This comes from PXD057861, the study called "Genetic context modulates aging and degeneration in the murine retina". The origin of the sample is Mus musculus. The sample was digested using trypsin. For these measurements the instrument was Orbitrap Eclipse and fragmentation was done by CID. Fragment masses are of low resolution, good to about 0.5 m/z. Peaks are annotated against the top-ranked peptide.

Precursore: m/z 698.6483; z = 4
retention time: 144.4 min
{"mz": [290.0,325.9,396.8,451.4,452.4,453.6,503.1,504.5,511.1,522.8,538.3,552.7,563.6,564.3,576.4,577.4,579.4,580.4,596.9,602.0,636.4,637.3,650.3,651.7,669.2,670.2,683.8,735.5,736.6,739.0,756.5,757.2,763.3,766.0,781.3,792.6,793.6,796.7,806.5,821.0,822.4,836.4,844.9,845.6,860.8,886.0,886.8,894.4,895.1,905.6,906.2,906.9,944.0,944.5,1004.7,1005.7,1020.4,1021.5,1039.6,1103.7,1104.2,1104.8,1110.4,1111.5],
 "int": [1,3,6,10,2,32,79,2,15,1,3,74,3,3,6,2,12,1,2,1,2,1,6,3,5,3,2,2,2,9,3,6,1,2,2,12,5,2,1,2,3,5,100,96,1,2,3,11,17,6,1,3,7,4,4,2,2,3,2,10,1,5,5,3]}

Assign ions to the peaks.
451.4 -> y1+, 579.4 -> y2+, 650.3 -> y3+, 511.1 -> y6++, 576.4 -> y7++, 739.0 -> y10++, 796.7 -> y11++, 844.9 -> y12++, 894.4 -> y13++, 944.0 -> y14++, 735.5 -> b4+, 792.6 -> b5+, 453.6 -> b6++, 1004.7 -> b7+, 503.1 -> b7++, 1103.7 -> b8+, 552.7 -> b8++, 821.0 -> b13++, 452.4 -> y1+ isotope, 580.4 -> y2+ isotope, 793.6 -> b5+ isotope, 1005.7 -> b7+ isotope

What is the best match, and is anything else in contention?
[+304.2071]-AFLVGIVVPDPEVMPSWAQK[+304.2071] - 0.99

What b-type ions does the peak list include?
b4, b5, b6, b7, b8 and b13.

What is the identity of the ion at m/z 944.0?
m/z 944.0 is due to y14++, that is, the last 14 residues (VVPDPEVMPSWAQK), charge 2+.

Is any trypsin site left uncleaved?
Zero missed sites.

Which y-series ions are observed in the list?
y1, y2, y3, y6, y7, y10, y11, y12, y13 and y14.